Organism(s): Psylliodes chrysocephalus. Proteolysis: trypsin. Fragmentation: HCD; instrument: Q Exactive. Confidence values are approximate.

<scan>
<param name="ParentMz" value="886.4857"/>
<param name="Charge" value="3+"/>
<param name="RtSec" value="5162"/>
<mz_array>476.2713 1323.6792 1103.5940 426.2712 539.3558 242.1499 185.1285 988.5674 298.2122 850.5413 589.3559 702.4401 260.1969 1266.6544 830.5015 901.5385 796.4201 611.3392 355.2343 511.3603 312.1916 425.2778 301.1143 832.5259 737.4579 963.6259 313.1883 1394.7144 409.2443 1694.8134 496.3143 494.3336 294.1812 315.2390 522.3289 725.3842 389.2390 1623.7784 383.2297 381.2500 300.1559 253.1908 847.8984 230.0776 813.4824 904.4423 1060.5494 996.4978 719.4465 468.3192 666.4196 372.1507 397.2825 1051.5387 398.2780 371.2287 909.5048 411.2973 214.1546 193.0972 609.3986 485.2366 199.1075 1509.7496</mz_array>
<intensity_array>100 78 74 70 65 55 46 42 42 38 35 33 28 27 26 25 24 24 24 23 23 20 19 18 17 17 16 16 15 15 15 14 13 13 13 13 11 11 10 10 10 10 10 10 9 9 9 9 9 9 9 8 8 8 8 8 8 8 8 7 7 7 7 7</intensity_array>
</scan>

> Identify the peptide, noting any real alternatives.
ALLQLPTIIADNAGYDSAQLISELK [0.99]

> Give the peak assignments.
260.1969 y2+, 389.2390 y3+, 476.2713 y4+, 589.3559 y5+, 702.4401 y6+, 830.5015 y7+, 901.5385 y8+, 988.5674 y9+, 1103.5940 y10+, 1266.6544 y11+, 1323.6792 y12+, 1394.7144 y13+, 1623.7784 y15+, 1694.8134 y16+, 185.1285 b2+, 298.2122 b3+, 426.2712 b4+, 539.3558 b5+, 737.4579 b7+, 850.5413 b8+, 963.6259 b9+, 371.2287 y3-H2O+, 1051.5387 y20-NH3++, 409.2443 b4-NH3+, 522.3289 b5-NH3+, 719.4465 b7-H2O+, 832.5259 b8-H2O+, 398.2780 a4+, 511.3603 a5+, 199.1075 int(PT), 214.1546 int(LQ-CO), 230.0776 int(DN), 242.1499 int(LQ), 294.1812 int(LPT-H2O), 300.1559 int(IAD), 301.1143 int(ADN), 312.1916 int(LPT), 313.1883 int(AQL), 355.2343 int(LLQ), 372.1507 int(ADNA), 425.2778 int(LPTI), 468.3192 int(LLQL), 496.3143 int(PTIIA), 611.3392 int(PTIIAD)

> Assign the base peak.
The identity of the m/z 476.2713 peak is y4+: the last 4 residues (SELK), charge 1+.